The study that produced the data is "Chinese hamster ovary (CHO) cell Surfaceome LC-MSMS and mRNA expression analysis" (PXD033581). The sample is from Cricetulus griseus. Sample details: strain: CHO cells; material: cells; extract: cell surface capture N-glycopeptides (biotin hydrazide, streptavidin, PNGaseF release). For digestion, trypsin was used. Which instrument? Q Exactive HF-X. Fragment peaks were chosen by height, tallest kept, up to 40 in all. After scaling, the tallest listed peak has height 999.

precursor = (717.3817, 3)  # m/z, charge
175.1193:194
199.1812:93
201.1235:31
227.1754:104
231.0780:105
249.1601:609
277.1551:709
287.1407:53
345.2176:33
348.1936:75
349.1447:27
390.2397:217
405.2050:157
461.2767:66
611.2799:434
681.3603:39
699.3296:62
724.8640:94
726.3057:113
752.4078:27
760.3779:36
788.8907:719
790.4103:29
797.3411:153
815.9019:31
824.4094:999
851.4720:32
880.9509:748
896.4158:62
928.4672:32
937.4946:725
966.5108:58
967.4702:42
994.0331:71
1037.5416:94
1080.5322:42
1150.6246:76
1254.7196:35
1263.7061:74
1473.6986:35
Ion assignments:
175.1193 → y1 +R
611.2799 → y5
726.3057 → y6 +D
797.3411 → y7 +A
896.4158 → y8 +V
1080.5322 → y10 +LA
724.8640 → y13^2+ +PRD
760.3779 → y14^2+ +A
788.8907 → y15^2+ +G
824.4094 → y16^2+ +A
880.9509 → y17^2+ +L
937.4946 → y18^2+ +L
994.0331 → y19^2+ +L
277.1551 → b2 +YL
390.2397 → b3 +L
1254.7196 → b12
815.9019 → y16-NH3^2+
249.1601 → a2
199.1812 → LL-CO internal
227.1754 → LL internal
Match: YLLLAGAPRDLAVADGYTN[Deamidated]R
Match confidence: 95%
Calculated monoisotopic mass: 2149.1168 Da | Precursor error: +3.0 ppm | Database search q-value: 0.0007